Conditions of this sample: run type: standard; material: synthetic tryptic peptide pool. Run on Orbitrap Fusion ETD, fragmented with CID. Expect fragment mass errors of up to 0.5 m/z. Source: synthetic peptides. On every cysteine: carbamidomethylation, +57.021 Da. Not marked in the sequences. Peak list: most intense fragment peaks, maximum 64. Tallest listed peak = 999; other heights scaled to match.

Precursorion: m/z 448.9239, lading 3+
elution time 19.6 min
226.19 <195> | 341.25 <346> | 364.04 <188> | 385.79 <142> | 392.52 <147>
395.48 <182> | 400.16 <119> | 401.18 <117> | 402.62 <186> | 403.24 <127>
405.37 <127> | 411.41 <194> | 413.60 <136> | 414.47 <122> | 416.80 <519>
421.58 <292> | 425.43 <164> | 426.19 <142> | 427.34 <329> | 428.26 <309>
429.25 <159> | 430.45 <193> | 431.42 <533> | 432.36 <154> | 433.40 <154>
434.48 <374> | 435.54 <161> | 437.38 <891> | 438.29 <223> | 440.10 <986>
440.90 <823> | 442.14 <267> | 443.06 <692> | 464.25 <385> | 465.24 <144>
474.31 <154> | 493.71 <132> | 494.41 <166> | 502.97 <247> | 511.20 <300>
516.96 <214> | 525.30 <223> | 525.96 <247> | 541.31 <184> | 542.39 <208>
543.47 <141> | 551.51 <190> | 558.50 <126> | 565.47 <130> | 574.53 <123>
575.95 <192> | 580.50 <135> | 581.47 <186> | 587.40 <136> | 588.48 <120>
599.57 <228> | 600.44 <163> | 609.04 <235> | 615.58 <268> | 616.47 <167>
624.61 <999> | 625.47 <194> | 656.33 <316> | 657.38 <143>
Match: PTPAPPKDVTPPK (confidence 99%)
Modified residues: none
Mass error: +3.7 ppm
Bond coverage: 7 of 12
Precursor neutral mass: 1343.750 Da
Peptide ends: one end was not made by the enzyme
Order taken from the database: T2-P3, A4-P5, P6-K7, V9-T10, P12-K13
Fragment matches:
- 624.61: y(12)++
- 443.06: parent-H2O+++
- 416.80: y(12)+++
- 464.25: b(5)+
- 341.25: y(3)+
- 656.33: y(6)+
- 502.97: b(10)++
- 525.30: y(10)++
- 551.51: b(11)++
- 541.31: y(5)+
- 465.24: b(5)+ isotope
- 657.38: y(6)+ isotope